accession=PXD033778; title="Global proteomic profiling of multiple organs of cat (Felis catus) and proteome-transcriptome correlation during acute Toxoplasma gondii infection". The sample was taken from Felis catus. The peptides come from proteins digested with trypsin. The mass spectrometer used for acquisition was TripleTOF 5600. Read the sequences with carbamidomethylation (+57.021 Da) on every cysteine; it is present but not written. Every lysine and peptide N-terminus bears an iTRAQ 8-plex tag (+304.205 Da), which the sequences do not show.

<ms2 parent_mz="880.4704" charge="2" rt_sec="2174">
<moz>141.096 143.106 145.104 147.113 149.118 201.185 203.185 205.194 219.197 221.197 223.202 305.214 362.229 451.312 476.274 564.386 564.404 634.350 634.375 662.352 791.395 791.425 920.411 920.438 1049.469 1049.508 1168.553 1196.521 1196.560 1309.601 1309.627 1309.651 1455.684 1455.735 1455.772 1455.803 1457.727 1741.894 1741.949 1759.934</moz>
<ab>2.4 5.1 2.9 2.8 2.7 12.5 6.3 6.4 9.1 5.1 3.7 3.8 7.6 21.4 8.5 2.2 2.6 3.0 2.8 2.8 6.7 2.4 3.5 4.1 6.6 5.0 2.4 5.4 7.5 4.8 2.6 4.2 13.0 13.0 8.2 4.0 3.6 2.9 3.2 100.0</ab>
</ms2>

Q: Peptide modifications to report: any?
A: No.

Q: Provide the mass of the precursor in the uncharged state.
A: 1758.926 Da, found by subtracting 1.00728 from the m/z and multiplying the difference by 2.

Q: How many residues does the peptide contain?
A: 9 residues in total.

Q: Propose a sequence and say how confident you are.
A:
* GNWEEEFIK (99%)

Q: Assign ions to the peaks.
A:
* 451.312 = y1
* 564.404 = y2
* 362.229 = b1
* 476.274 = b2
* 662.352 = b3
* 791.395 = b4
* 920.438 = b5
* 1049.469 = b6
* 1196.560 = b7
* 1309.627 = b8
* 634.350 = a3
* 1168.553 = a7
* 1759.934 = parent